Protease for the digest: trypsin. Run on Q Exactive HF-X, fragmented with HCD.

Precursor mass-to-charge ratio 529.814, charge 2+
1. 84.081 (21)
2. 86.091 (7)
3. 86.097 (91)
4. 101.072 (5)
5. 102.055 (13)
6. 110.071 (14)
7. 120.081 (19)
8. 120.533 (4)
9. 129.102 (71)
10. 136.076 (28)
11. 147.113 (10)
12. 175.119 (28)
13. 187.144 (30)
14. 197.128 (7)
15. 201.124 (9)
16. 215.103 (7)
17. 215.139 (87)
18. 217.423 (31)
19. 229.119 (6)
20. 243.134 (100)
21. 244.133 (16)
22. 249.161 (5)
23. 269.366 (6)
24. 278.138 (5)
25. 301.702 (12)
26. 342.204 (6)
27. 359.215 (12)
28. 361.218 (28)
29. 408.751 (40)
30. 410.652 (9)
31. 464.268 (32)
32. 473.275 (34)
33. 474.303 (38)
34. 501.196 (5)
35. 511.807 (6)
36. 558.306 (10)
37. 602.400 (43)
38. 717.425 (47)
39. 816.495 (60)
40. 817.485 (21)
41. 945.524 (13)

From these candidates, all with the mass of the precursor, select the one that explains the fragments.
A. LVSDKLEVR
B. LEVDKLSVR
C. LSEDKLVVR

Option B: LEVDKLSVR. Ion matches (b and y): 3 for A, 13 for B and 4 for C.

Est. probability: 0.99
Fragment assignments: y1 (175.119); y3 (361.218); y4 (474.303); y5 (602.400); y5²⁺ (301.702); y6 (717.425); y6²⁺ (359.215); y7 (816.495); y7²⁺ (408.751); y8 (945.524); y8²⁺ (473.275); b2 (243.134); b3 (342.204); y8-H2O²⁺ (464.268); a2 (215.139); int(LS) (201.124); int(VD) (215.103); int(EV) (229.119); imm(K-NH3) (84.081); imm(L/I) (86.097); imm(E) (102.055)